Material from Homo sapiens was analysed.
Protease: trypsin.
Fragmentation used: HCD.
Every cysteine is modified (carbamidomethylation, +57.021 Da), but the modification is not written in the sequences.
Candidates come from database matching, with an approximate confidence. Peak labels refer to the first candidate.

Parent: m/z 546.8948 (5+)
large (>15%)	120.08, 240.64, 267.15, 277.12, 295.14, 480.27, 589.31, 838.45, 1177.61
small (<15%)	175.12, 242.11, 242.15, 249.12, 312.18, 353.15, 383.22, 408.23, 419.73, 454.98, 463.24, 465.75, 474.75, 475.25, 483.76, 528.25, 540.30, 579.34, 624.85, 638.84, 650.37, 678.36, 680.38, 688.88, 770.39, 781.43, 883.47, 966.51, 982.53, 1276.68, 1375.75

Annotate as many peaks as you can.
175.12,y1
312.18,y2
383.22,y3
480.27,y4
240.64,y4(2+)
579.34,y5
680.38,y6
781.43,y7
838.45,y8
419.73,y8(2+)
966.51,y9
483.76,y9(2+)
540.30,y10(2+)
678.36,y12(2+)
295.14,b2
408.23,b3
650.37,b5
1177.61,b10
589.31,b10(2+)
1276.68,b11
638.84,b11(2+)
1375.75,b12
463.24,y4-NH3
474.75,y9-H2O(2+)
475.25,y9-NH3(2+)
267.15,a2
242.15,internal-IQ
249.12,internal-FE-CO
277.12,internal-FE
528.25,internal-PMLAD
120.08,imm. F

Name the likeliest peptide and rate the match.
- FFLNKPMLADVVFEIQGTTVPAHR [99%]

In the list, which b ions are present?
b2, b3, b5, b10, b11 and b12.

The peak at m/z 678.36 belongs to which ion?
Peak m/z 678.36 -> y12(2+): the last 12 residues (FEIQGTTVPAHR), charge 2+.

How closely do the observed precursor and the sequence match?
The m/z should be 546.8945 in theory, so the error is +0.5 ppm.

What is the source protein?
Rho-related BTB domain-containing protein 3 (RHOBTB3, O94955), residues 412 to 435.